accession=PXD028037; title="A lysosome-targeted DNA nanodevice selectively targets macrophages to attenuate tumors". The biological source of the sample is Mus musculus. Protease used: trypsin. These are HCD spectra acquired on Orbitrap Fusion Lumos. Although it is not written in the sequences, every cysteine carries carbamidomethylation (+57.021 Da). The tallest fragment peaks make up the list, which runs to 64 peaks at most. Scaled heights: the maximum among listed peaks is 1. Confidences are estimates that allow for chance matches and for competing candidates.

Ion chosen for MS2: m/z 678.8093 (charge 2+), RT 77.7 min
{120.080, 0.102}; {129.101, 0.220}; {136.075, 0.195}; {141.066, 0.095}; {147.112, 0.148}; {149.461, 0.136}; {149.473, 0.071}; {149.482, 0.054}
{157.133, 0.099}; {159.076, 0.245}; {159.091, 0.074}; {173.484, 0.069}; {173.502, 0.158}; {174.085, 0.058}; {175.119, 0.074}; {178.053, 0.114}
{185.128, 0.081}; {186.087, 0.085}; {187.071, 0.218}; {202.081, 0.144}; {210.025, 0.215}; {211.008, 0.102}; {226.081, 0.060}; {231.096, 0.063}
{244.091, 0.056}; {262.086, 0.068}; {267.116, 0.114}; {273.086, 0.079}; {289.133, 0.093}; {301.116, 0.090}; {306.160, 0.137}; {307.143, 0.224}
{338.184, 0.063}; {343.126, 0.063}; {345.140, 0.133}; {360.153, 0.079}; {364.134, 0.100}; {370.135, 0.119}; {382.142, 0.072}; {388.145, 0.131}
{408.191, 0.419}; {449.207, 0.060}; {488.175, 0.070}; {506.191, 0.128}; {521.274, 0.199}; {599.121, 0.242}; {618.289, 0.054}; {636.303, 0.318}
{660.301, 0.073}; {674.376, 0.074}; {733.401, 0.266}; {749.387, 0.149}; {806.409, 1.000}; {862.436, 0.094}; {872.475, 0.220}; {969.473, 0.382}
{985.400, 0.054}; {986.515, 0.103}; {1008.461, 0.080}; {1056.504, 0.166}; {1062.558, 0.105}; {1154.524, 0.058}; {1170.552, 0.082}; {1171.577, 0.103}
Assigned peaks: 129.101: y1-H2O | 136.075: immonium Y | 147.112: y1 | 159.076: a2 | 174.085: NS-CO internal | 187.071: b2 | 202.081: NS internal | 226.081: EN-H2O internal | 244.091: EN internal | 262.086: TC internal | 289.133: y2-H2O | 301.116: b3 | 307.143: y2 | 360.153: a4 | 370.135: b4-H2O | 388.145: b4 | 408.191: y3 | 521.274: y4 | 618.289: y5-H2O | 636.303: y5 | 749.387: y6 | 806.409: y7 | 969.473: y8 | 1056.504: y9 | 1170.552: y10
ID: GENSYGLDITCK [very strong]
Modified residues: only the fixed ones
Molecular formula: C56H89N15O22S
Cleavages seen: 10 of 11
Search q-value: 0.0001
Precursor neutral mass: 1355.604 Da
Stretches of unproven order: G1-E2